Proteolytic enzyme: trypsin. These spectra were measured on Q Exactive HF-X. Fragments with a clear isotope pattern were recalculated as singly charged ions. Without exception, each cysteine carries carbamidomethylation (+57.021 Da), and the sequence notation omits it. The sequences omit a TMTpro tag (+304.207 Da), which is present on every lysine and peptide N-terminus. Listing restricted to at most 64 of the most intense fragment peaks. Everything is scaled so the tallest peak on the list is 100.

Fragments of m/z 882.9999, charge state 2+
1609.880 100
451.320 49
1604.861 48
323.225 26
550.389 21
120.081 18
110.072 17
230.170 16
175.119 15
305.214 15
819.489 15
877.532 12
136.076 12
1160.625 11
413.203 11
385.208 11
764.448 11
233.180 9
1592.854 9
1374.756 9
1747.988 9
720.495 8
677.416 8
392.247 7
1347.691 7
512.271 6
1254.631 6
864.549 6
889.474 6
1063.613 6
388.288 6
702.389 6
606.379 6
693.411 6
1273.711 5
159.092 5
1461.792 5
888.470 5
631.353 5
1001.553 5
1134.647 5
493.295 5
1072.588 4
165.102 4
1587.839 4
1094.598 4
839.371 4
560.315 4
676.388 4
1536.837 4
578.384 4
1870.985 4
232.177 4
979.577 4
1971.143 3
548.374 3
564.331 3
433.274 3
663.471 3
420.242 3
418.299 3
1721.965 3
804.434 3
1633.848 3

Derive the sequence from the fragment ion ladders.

At charge 2+, a precursor m/z of 882.9999 gives a neutral mass of 1763.985 Da.

The y series goes from the C-terminus, and its starting value is water plus a proton (19.018):
y1 175.119: +156.101 = R
y 560.315: +385.196 = an unassigned stretch
y 631.353: +71.038 = A
y 702.389: +71.036 = A
y 888.470: +186.081 = W
y 1001.553: +113.083 = L/I
y 1072.588: +71.035 = A
Difference between MH+ and the last y ion: 692.40 = an unassigned stretch

In the b series, reading runs from the N-terminus and begins at a proton (1.007):
b1 392.247: +391.240 = S with the terminal +304.21
b2 493.295: +101.048 = T
b3 606.379: +113.084 = L/I
b4 693.411: +87.032 = S
b5 764.448: +71.037 = A
b6 877.532: +113.084 = L/I
b7 1063.613: +186.081 = W
b8 1134.647: +71.034 = A

Reading, N- to C-terminus: STLSALWAA(385.196 Da)R (unresolved stretches are given as masses). Read L as L or I.

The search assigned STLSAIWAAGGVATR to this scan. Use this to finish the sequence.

Gap 385.196 -> GGVAT (385.196)
Its calculated mass is 1763.985 Da, and the precursor gives 1763.985.

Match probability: 0.99
Peak labels: 159.092 imm W | 175.119 y1 | 305.214 tag ion | 392.247 b1 | 493.295 b2 | 560.315 y6 | 578.384 a3 | 606.379 b3 | 631.353 y7 | 693.411 b4 | 702.389 y8 | 764.448 b5 | 877.532 b6 | 888.470 y9 | 1001.553 y10 | 1063.613 b7 | 1072.588 y11 | 1134.647 b8